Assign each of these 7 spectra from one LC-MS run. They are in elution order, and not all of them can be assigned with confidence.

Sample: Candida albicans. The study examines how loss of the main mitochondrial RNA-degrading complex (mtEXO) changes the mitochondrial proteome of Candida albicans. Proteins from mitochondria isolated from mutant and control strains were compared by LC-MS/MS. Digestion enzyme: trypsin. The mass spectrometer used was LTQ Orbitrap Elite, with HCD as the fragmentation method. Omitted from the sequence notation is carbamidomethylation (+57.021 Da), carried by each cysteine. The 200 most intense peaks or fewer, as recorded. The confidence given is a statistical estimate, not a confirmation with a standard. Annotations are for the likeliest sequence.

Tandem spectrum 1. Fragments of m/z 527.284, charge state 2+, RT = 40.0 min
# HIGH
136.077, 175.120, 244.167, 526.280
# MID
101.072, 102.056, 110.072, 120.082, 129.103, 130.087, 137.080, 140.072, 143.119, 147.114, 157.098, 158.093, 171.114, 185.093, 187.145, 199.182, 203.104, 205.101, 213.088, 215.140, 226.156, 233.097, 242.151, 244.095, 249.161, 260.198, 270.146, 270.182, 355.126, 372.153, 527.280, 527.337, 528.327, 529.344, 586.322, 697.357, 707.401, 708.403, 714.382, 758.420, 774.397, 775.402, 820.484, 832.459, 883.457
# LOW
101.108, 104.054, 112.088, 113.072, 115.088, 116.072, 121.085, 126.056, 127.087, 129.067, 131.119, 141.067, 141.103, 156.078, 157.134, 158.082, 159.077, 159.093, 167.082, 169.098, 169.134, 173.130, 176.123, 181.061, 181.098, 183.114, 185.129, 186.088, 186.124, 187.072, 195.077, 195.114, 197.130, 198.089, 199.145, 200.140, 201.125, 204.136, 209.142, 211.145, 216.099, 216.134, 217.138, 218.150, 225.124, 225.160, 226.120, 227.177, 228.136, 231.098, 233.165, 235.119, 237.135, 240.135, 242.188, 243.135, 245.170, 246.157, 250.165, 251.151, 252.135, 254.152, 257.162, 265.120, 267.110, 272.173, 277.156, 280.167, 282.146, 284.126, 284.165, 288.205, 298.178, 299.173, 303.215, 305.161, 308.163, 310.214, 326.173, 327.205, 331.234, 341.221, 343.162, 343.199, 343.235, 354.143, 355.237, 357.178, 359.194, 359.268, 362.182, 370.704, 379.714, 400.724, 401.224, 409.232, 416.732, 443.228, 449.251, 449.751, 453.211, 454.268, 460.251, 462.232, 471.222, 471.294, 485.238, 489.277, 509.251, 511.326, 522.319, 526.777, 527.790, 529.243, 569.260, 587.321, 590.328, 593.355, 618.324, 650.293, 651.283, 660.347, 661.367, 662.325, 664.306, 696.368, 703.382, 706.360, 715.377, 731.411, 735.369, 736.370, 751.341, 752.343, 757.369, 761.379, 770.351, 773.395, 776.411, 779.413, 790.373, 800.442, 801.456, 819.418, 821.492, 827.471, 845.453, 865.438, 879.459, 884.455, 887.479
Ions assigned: -
Match: unidentified

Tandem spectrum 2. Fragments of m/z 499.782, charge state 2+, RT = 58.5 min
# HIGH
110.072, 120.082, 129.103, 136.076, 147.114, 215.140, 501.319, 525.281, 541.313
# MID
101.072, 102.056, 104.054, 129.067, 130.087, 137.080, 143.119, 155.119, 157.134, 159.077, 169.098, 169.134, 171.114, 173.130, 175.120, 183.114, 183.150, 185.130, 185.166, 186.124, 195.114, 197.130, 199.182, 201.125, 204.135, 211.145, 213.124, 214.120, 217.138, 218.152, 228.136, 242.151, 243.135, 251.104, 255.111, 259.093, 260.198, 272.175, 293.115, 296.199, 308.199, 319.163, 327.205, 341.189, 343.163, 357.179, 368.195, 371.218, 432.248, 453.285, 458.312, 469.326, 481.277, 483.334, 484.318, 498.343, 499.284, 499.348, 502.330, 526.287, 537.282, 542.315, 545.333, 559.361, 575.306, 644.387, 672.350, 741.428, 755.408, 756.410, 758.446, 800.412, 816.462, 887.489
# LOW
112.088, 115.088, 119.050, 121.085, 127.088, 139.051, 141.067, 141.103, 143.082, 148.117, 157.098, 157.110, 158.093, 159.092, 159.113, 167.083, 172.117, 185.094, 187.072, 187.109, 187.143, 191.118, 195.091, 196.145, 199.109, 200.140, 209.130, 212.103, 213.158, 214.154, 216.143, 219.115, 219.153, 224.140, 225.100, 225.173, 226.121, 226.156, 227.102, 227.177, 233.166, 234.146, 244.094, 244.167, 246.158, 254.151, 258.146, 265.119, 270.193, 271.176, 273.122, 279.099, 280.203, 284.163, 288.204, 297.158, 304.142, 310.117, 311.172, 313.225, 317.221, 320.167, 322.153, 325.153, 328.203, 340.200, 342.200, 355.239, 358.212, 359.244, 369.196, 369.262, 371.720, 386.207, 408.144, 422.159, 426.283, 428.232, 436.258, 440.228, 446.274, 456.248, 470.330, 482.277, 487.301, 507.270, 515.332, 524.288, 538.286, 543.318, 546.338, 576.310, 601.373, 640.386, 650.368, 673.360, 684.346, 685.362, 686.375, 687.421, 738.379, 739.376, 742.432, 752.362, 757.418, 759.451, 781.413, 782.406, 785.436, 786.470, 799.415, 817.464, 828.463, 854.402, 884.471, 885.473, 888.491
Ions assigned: -
Match: not identified

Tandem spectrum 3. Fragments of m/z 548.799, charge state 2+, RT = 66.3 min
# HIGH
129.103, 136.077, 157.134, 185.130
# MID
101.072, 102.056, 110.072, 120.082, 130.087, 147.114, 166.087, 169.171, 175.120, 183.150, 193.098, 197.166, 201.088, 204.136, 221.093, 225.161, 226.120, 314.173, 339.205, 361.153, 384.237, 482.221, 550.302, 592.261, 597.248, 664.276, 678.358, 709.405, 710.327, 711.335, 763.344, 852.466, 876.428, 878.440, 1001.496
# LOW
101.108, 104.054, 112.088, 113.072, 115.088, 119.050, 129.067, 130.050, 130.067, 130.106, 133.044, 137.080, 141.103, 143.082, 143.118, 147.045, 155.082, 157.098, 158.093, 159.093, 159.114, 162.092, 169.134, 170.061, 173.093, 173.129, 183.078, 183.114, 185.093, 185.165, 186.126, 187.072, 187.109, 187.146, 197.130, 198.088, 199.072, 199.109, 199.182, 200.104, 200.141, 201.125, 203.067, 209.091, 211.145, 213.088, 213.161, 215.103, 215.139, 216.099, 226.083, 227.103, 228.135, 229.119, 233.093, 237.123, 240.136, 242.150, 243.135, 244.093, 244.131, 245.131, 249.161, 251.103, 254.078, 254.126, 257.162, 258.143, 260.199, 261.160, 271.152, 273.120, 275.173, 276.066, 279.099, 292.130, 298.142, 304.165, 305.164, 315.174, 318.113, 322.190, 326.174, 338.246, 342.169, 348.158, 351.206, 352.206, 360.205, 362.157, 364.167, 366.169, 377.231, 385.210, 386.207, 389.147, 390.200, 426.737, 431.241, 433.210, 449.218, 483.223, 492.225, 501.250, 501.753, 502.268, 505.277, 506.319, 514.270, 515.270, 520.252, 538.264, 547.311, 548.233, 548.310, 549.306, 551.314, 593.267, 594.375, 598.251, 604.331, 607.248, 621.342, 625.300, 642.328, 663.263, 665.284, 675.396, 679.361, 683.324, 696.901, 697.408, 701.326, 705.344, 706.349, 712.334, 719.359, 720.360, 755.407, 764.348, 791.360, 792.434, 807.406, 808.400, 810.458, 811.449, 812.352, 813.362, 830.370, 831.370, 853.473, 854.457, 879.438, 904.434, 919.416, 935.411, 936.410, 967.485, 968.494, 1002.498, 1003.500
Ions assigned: -
Match: none found

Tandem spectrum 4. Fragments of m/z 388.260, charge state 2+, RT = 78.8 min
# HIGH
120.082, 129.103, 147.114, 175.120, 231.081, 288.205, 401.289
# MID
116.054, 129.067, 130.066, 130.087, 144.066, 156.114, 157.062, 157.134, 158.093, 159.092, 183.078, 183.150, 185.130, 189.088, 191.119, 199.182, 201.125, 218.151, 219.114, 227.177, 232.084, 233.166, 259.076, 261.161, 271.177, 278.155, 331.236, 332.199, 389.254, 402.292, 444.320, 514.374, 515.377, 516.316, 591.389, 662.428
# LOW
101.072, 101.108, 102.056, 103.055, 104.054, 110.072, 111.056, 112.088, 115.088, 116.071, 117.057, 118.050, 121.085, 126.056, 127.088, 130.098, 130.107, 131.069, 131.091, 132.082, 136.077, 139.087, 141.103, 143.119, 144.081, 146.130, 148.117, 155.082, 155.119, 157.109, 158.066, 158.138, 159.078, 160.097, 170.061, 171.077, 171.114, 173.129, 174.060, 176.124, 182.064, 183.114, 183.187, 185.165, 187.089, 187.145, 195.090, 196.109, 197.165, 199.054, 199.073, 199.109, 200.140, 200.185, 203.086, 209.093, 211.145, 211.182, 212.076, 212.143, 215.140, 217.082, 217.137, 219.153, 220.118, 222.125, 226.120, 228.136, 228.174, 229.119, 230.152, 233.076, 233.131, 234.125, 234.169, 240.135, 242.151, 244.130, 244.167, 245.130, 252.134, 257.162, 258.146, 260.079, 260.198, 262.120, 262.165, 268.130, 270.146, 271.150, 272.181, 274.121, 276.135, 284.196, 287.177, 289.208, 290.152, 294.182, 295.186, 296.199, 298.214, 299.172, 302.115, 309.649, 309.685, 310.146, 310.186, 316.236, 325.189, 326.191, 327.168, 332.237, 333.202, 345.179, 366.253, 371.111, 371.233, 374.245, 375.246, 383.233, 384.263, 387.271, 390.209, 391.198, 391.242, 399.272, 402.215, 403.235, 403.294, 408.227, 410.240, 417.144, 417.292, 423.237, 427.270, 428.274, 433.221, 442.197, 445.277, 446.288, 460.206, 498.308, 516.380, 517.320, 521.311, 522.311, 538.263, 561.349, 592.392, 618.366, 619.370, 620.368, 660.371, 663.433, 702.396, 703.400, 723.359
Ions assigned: 147.114 is y1 +K; 218.151 is y2 +A; 331.236 is y3 +I; 444.320 is y4 +L; 591.389 is y5 +F; 296.199 is y5++; 662.428 is y6 +A; 185.130 is b2 +IA; 332.199 is b3 +F; 129.103 is y1-H2O; 130.087 is y1-NH3; 200.140 is y2-H2O; 201.125 is y2-NH3; 427.270 is b4-H2O; 157.134 is a2; 298.214 is internal LIA; 374.245 is internal FLI; 101.108 is Imm-K; 120.082 is Imm-F; 121.085 is Imm-F 13C; 148.117 is y1 13C; 158.138 is a2 13C; 219.153 is y2 13C; 332.237 is y3 13C; 333.202 is b3 13C; 375.246 is internal FLI 13C; 592.392 is y5 13C; 663.433 is y6 13C
Match: IAFLIAK
Assignment confidence: 90%
Competing matches: ALFLLAK (confidence 5%)
More than one sequence is compatible with the scan.
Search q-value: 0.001
Residues the ladder does not order: none

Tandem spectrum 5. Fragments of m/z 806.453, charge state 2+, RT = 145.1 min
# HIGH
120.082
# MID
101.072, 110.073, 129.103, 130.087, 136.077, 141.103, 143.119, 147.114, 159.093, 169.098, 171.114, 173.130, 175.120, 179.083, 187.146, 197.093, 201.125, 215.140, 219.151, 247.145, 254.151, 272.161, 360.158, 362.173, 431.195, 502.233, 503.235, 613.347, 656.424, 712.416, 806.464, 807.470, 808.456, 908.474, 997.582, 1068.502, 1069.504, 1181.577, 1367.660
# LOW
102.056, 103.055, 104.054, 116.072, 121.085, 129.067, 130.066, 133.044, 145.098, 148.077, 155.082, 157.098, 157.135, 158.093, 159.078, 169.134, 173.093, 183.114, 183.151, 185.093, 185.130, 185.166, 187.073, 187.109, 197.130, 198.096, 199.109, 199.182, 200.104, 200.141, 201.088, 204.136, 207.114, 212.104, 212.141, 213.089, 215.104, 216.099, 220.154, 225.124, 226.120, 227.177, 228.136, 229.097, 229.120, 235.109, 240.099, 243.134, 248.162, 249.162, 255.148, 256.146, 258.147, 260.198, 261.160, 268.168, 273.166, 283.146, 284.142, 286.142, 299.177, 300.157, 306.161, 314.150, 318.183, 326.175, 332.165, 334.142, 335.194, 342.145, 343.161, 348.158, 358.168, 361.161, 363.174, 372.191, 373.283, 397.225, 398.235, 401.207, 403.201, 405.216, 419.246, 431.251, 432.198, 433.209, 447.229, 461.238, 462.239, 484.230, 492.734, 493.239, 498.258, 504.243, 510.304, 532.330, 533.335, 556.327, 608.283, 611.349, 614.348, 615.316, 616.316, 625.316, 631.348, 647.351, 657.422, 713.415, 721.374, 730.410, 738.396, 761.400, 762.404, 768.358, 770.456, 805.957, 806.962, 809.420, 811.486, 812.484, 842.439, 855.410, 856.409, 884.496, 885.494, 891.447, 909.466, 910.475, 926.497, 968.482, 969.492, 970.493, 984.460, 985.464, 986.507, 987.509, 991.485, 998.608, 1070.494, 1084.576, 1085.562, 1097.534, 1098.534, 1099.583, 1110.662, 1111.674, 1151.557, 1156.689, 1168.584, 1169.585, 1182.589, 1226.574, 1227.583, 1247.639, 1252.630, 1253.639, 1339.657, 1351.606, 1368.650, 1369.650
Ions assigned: -
Match: not identified
Some peaks fit a peptide that may have been co-isolated: FVDALCFNDLIMR [z=2] - 175.120 is y1; 247.145 is b2; 306.161 is y2; 362.173 is b3; 419.246 is y3; 433.209 is b4; 532.330 is y4; 647.351 is y5; 761.400 is y6; 1068.502 is y8; 1181.577 is y9

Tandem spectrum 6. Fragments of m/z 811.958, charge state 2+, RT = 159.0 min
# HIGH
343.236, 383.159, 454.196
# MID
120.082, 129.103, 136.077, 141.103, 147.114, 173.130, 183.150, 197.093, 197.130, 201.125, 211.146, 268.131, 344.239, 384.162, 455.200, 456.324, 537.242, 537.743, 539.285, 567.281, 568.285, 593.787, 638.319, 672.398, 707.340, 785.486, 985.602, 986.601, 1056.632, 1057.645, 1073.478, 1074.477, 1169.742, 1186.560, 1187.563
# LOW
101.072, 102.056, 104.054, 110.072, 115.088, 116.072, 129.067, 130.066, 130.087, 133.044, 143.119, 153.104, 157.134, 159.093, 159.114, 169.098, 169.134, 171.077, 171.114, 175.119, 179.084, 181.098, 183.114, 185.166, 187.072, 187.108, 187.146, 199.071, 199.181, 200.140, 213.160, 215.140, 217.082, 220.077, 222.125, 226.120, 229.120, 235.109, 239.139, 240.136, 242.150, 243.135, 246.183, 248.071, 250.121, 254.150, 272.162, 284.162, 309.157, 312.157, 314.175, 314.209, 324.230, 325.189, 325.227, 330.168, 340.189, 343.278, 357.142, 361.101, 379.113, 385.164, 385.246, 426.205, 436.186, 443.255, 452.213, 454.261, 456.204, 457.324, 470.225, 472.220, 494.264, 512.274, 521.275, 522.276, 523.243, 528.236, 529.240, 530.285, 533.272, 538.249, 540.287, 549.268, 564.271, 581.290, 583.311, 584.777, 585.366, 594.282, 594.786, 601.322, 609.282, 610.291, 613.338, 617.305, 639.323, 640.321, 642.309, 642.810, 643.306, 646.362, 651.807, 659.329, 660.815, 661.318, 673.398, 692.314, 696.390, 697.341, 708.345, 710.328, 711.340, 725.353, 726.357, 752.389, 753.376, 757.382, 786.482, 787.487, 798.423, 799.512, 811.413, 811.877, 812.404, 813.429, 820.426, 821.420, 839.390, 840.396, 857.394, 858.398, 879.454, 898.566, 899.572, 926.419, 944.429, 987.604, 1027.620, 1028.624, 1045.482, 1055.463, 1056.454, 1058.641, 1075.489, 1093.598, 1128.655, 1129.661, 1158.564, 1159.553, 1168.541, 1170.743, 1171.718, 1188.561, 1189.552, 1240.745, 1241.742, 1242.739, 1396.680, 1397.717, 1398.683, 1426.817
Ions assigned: -
Match: unidentified

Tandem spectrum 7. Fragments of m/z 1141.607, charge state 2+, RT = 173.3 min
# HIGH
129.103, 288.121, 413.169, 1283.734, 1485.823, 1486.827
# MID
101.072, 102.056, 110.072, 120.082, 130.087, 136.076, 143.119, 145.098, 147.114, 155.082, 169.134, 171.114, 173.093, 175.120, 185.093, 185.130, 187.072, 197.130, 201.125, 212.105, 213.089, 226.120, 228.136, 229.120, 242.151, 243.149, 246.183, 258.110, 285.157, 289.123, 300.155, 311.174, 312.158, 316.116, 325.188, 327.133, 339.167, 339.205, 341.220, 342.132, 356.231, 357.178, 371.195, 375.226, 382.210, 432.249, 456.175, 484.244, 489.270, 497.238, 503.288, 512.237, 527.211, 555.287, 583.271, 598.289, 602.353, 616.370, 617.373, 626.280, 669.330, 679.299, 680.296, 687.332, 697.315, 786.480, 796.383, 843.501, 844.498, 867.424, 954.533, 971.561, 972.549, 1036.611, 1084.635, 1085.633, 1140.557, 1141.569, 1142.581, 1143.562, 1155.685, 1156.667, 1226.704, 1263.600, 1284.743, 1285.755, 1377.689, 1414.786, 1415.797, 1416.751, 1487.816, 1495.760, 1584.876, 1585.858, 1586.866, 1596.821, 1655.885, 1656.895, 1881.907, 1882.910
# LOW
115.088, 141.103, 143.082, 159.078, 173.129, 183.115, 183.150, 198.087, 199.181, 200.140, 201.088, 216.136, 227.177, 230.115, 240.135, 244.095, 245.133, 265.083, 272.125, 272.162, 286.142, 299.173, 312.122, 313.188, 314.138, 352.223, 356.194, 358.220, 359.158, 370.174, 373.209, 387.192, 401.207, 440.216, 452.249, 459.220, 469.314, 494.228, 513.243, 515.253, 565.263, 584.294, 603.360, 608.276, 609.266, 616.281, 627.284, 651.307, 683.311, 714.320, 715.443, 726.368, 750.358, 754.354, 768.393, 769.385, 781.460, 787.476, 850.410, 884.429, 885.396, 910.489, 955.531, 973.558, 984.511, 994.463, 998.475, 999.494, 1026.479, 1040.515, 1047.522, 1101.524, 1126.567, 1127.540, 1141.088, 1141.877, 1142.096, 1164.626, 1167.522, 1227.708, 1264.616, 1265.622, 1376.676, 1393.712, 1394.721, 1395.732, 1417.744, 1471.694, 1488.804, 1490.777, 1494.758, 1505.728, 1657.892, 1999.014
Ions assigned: 175.120 is y1 +R; 489.270 is y4 +SVQ; 602.353 is y5 +L; 715.443 is y6 +I; 843.501 is y7 +Q; 201.125 is b2 +SI; 626.280 is b6; 885.396 is b8 +MQ; 998.475 is b9 +L; 608.276 is b6-H2O; 609.266 is b6-NH3; 583.271 is b11-NH3++; 173.129 is a2; 598.289 is a6; 110.072 is Imm-H; 603.360 is y5 13C; 627.284 is b6 13C; 844.498 is y7 13C
Match: SISNHSMQLSPTRQILSVQR
Assignment confidence: 55%